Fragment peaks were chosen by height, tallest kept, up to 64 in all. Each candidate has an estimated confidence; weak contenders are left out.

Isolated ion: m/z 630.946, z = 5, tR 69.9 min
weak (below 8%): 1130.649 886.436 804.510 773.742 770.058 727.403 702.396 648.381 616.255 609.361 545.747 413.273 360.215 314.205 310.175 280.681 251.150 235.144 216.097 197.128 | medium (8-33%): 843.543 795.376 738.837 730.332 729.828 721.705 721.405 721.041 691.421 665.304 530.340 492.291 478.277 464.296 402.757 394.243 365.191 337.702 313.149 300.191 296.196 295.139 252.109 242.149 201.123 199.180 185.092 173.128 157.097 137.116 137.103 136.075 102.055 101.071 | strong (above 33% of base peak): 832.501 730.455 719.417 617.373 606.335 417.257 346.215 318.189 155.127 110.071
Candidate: AGLLHNILPSQSTDLHHSVGTELLSLVYK[+8.0142]
Estimated confidence: 99%
Competing matches: none
Modifications: a heavy SILAC label on K29 | Formula: C135[13C]6H228N36[15N]2O43 | Share of listed intensity explained: 76% | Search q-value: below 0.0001 | From protein: DNA-dependent protein kinase catalytic subunit (PRKDC, P78527)
Ion assignments: a2 at 101.071; imm(E) at 102.055; imm(H) at 110.071; imm(Y) at 136.075; y1-H2O at 137.116; y1 at 155.127; int. VG at 157.097; int. LS-CO at 173.128; int. PS at 185.092; int. LS at 201.123; int. SQ at 216.097; b3 at 242.149; int. LH at 251.150; int. HN at 252.109; int. PSQ-H2O at 295.139; int. LLS-H2O at 296.196; int. SLV at 300.191; int. PSQ at 313.149; int. LLS at 314.205; y2 at 318.189; b7^2 at 360.215; int. LHN at 365.191; int. LSLV at 413.273; y3 at 417.257; a5 at 464.296; y8-NH3^2 at 478.277; b5 at 492.291; y4 at 530.340; b6 at 606.335; int. PSQSTD at 616.255; y5 at 617.373; a7 at 691.421; b7-NH3 at 702.396; b7 at 719.417; y13^2 at 727.403; y6 at 730.455; b22^3 at 770.058; y21^3 at 773.742; a8 at 804.510; b8 at 832.501; y7 at 843.543; y10 at 1130.649

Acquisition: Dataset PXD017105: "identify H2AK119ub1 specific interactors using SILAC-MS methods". Organism of origin: Homo sapiens. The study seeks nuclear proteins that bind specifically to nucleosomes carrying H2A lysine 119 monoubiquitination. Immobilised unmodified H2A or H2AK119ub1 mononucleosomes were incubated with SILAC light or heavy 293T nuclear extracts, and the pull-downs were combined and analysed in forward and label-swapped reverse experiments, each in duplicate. Proteins were proteolysed with trypsin. Mass spectrometer: Q Exactive. Fragmentation method: HCD.